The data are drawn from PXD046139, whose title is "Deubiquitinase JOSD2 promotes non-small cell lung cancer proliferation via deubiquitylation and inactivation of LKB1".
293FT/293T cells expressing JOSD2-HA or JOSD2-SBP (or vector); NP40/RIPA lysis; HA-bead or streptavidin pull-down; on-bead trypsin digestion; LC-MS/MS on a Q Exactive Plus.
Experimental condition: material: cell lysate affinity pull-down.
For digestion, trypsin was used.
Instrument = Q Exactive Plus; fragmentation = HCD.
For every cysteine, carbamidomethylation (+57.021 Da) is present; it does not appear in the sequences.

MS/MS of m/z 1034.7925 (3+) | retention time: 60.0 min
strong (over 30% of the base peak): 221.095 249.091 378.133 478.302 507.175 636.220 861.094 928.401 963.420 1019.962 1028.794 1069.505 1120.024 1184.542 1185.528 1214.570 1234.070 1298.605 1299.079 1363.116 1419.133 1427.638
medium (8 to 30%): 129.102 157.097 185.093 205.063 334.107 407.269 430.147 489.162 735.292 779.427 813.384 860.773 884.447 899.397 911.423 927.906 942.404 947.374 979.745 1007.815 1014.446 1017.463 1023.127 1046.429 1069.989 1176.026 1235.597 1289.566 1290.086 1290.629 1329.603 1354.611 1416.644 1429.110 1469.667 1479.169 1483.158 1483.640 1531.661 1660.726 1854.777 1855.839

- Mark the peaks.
  407.269 y3; 478.302 y4; 884.447 y7; 1214.570 y10; 1329.603 y11; 1416.644 y12; 1531.661 y13; 1660.726 y14; 899.397 y15++; 1854.777 y16; 927.906 y16++; 963.420 y17++; 1019.962 y18++; 1069.505 y19++; 1120.024 y20++; 1184.542 y21++; 1234.070 y22++; 1298.605 y23++; 1363.116 y24++; 1427.638 y25++; 249.091 b2; 378.133 b3; 507.175 b4; 636.220 b5; 735.292 b6; 129.102 y1-H2O; 1176.026 y21-NH3++; 1290.086 y23-NH3++; 1354.611 y24-NH3++; 1419.133 y25-NH3++; 1469.667 y26-NH3++; 185.093 b2-CH4SO; 489.162 b4-H2O; 947.374 b8-H2O; 1046.429 b9-H2O; 221.095 a2; 1028.794 precursor-H2O+++; 928.401 y16++ M+1

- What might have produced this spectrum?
  M[Oxidation]TEEEVETVLAGHEDSN[Deamidated]GCINYEAFLK (98%)

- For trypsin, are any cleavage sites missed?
  No missed cleavages.

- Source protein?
  Myosin light chain 6B (MYL6B, P14649), residues 177 to 203.

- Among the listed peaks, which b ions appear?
  b2, b3, b4, b5 and b6.